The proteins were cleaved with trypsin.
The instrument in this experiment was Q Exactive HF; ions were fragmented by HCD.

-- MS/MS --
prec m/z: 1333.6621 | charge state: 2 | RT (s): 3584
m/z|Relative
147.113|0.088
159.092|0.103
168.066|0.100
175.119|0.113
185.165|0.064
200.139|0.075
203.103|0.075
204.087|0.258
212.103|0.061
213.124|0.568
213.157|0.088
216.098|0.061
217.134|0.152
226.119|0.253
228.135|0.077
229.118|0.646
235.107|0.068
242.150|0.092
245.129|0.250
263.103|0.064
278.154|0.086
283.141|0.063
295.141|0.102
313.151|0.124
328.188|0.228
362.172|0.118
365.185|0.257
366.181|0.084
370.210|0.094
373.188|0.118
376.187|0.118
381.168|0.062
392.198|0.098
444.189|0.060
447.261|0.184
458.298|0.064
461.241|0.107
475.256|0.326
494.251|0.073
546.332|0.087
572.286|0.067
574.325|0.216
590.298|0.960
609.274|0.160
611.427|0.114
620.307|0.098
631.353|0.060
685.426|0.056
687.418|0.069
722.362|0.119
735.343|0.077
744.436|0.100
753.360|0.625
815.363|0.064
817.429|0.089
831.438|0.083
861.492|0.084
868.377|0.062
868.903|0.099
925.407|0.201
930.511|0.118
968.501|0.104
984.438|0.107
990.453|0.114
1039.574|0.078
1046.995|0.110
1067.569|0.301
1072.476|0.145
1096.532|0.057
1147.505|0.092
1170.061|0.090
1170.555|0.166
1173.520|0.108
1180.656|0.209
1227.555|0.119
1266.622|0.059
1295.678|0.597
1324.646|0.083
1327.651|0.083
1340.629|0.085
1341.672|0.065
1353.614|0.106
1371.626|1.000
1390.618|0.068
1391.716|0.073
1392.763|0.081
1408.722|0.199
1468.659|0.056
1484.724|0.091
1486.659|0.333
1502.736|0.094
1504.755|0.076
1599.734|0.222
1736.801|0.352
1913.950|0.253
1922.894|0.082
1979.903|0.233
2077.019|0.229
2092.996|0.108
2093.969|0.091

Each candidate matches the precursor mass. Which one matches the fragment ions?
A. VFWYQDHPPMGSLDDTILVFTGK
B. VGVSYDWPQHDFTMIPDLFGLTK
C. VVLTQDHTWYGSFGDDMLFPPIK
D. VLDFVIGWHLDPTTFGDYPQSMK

The answer is D.

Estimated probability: 0.99
Ion assignments:
| m/z | ion |
|---|---|
| 147.113 | y1 |
| 278.154 | y2 |
| 365.185 | y3 |
| 590.298 | y5 |
| 753.360 | y6 |
| 868.377 | y7 |
| 925.407 | y8 |
| 1072.476 | y9 |
| 1173.520 | y10 |
| 1371.626 | y12 |
| 1486.659 | y13 |
| 1599.734 | y14 |
| 1736.801 | y15 |
| 868.903 | y15^2 |
| 1922.894 | y16 |
| 1979.903 | y17 |
| 990.453 | y17^2 |
| 2092.996 | y18 |
| 1046.995 | y18^2 |
| 1096.532 | y19^2 |
| 1170.061 | y20^2 |
| 213.157 | b2 |
| 328.188 | b3 |
| 475.256 | b4 |
| 574.325 | b5 |
| 687.418 | b6 |
| 744.436 | b7 |
| 930.511 | b8 |
| 1067.569 | b9 |
| 1180.656 | b10 |
| 1295.678 | b11 |
| 1913.950 | b17 |
| 2077.019 | b18 |
| 572.286 | y5-H2O |
| 735.343 | y6-H2O |
| 1353.614 | y12-H2O |
| 1468.659 | y13-H2O |
| 185.165 | a2 |
| 447.261 | a4 |
| 546.332 | a5 |
| 1039.574 | a9 |
| 1324.646 | p-H2O^2 |
| 203.103 | internal TT |
| 216.098 | internal QS |
| 226.119 | internal PQ |
| 229.118 | internal LD |
| 235.107 | internal DF-CO |
| 263.103 | internal DF |
| 295.141 | internal PQS-H2O |
| 313.151 | internal PQS |
| 362.172 | internal DFV |
| 366.181 | internal HLD |
| 376.187 | internal LDF |
| 381.168 | internal GWH |
| 444.189 | internal PQSM |
| 494.251 | internal IGWH |
| 159.092 | imm(W) |
| 1170.555 | y20^2 iso1 |